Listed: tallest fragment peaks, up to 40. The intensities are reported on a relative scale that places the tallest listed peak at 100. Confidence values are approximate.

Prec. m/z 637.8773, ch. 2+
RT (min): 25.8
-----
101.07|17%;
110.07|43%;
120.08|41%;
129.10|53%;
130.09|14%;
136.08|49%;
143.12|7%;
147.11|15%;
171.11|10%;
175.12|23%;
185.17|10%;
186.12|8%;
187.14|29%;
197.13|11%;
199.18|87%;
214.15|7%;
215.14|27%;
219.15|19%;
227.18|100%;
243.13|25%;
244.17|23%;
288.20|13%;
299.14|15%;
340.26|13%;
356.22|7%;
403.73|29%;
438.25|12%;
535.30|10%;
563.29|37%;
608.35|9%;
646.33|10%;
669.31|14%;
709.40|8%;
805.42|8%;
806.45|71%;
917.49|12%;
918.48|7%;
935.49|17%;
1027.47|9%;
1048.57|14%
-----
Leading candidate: LLIEPTGLGHPK [very strong]
Elemental formula: C59H99N15O16; Calculated monoisotopic mass: 1273.7394 Da; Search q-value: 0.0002; Observed mass: 1273.740 Da; Residues the ladder does not order: G7-L8, G9-H10
Marked peaks: immonium H 110.07 | y1-18 129.10 | y1-17 130.09 | GL-28 internal 143.12 | y1 147.11 | GL internal 171.11 | a2 199.18 | IE-28 internal 215.14 | b2 227.18 | IE internal 243.13 | y2 244.17 | b3 340.26 | LIE internal 356.22 | y8^2 403.73 | y4 438.25 | PTGLGH internal 563.29 | y6 608.35 | y7 709.40 | y8 806.45 | y9-18 917.49 | y9 935.49 | y10 1048.57

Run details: The sample was sourced from Salmonella enterica subsp. enterica serovar Cerro. Experimental condition: strain: Cerro 87; material: cell lysate pull-down; medium: LB; treatment: PT-modified DNA probe B12 pull-down. The peptides come from proteins digested with trypsin. The spectra were recorded on Q Exactive.